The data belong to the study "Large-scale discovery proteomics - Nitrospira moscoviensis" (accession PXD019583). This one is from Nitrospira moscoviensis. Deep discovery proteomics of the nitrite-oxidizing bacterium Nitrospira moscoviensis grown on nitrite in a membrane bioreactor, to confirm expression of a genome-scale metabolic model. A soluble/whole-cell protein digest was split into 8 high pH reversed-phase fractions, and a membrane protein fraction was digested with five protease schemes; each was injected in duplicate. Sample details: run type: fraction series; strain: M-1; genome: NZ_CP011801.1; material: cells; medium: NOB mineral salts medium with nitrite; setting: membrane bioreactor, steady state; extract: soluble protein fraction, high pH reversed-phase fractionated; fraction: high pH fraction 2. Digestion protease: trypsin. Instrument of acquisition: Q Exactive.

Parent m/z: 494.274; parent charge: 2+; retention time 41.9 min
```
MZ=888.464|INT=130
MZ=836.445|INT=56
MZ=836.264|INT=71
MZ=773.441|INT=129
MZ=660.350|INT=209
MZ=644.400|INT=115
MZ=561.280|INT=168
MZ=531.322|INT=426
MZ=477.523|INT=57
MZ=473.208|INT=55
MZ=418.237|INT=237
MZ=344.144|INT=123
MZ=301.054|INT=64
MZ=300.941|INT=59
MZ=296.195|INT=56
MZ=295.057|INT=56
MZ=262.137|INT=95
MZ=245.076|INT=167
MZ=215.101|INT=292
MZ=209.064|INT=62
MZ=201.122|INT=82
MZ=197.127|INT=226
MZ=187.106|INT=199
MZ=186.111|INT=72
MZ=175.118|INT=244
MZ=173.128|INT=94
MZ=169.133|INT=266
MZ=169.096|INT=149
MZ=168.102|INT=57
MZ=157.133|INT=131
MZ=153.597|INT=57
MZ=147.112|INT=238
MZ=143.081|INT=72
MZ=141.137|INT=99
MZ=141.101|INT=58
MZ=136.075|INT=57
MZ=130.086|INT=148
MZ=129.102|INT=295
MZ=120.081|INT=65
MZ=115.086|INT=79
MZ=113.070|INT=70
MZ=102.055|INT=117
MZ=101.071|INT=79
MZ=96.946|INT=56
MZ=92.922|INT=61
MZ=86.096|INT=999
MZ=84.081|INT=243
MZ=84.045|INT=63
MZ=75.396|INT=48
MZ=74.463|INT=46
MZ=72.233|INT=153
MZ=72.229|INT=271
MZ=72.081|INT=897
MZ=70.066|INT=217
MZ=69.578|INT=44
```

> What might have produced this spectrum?
1. VDELLSGVR [99%]

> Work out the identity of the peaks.
immonium V at 72.08, immonium E-H2O at 84.05, immonium L/I at 86.10, immonium E at 102.06, int(LS-CO) at 173.13, y1+ at 175.12, a2+ at 187.11, int(LS) at 201.12, b2+ at 215.10, int(DE) at 245.08, b3+ at 344.14, y4+ at 418.24, y5+ at 531.32, y6+ at 644.40, y7+ at 773.44, y8+ at 888.46